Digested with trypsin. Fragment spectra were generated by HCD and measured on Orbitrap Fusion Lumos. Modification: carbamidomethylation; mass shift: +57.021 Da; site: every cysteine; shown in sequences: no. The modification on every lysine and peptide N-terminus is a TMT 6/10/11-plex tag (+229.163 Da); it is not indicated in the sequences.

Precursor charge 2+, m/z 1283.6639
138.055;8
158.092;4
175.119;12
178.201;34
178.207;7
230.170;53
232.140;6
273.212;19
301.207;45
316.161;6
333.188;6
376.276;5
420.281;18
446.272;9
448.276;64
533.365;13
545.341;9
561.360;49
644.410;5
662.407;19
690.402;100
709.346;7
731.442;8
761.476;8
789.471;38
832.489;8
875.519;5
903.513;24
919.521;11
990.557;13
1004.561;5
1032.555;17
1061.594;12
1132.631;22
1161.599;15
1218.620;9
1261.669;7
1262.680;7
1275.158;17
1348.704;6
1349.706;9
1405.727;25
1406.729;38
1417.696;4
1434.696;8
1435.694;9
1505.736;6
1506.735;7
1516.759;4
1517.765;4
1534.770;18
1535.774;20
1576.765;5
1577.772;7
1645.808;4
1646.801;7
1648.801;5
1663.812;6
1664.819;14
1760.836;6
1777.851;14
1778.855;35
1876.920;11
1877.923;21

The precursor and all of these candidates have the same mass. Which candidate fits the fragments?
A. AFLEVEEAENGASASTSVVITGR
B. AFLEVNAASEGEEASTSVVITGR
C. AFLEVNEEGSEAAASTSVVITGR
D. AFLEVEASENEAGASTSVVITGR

Answer: C
Matched fragment ions of the b and y series: 19 for A, 23 for B, 31 for C and 20 for D.

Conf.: 99%
What each peak is: y1 +R = 175.119, y2 +G = 232.140, y3 +T = 333.188, y4 +I = 446.272, y5 +V = 545.341, y6 +V = 644.410, y7 +S = 731.442, y8 +T = 832.489, y9 +S = 919.521, y10 +A = 990.557, y11 +A = 1061.594, y12 +A = 1132.631, y13 +E = 1261.669, y14 +S = 1348.704, y15 +G = 1405.727, y16 +E = 1534.770, y17 +E = 1663.812, y18 +N = 1777.851, y19 +V = 1876.920, b1 +A = 301.207, b2 +F = 448.276, b3 +L = 561.360, b4 +E = 690.402, b5 +V = 789.471, b6 +N = 903.513, b7 +E = 1032.555, b8 +E = 1161.599, b9 +G = 1218.620, b11 +SE = 1434.696, b12 +A = 1505.736, b13 +A = 1576.765, y1-17 = 158.092, y3-17 = 316.161, y16-18 = 1516.759, y17-18 = 1645.808, y18-17 = 1760.836, a1 = 273.212, a2 = 420.281, a3 = 533.365, a4 = 662.407, a5 = 761.476, a6 = 875.519, a7 = 1004.561, precursor-17^2+ = 1275.158, whole tag = 230.170, y13 13C = 1262.680, y14 13C = 1349.706, y15 13C = 1406.729, b11 13C = 1435.694, b12 13C = 1506.735, y16-18 13C = 1517.765, y16 13C = 1535.774, b13 13C = 1577.772, y17-18 13C = 1646.801, y19 13C = 1877.923